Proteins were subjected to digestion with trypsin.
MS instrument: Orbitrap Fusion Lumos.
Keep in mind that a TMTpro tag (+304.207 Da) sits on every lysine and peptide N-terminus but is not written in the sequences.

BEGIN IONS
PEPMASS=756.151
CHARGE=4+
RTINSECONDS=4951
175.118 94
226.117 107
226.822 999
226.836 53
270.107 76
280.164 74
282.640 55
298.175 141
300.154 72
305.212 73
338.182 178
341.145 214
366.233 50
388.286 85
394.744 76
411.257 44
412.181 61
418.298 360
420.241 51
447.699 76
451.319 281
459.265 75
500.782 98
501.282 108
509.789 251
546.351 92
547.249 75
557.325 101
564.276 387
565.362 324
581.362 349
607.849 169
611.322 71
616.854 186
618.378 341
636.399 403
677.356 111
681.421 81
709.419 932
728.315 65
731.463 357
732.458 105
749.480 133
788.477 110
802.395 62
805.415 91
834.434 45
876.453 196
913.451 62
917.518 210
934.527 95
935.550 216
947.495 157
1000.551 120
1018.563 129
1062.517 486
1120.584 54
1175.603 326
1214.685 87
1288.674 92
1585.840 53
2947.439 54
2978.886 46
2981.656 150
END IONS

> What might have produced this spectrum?
LYQPQDATTNPSLILN[Deamidated]AAQIPEYR 0.99

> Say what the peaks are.
y1 (175.118); int(QP) (226.117); int(PSL-H2O) (280.164); y4²⁺ (282.640); int(PSL) (298.175); int(LN[Deamidated]A) (300.154); intact tag (305.212); y2 (338.182); int(PQD) (341.145); int(PSLI) (411.257); int(PQDA) (412.181); b1 (418.298); y4-NH3 (547.249); y4 (564.276); b2 (581.362); y5 (677.356); a3 (681.421); b3 (709.419); y6 (805.415); y7 (876.453); b5-NH3 (917.518); b5 (934.527); y8 (947.495); y9 (1062.517); b7 (1120.584); y10 (1175.603); y11 (1288.674); y14 (1585.840)

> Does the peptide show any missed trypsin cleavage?
No missed sites.

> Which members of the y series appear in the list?
y1, y2, y4, y5, y6, y7, y8, y9, y10, y11 and y14.

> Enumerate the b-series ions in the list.
b1, b2, b3, b5 and b7.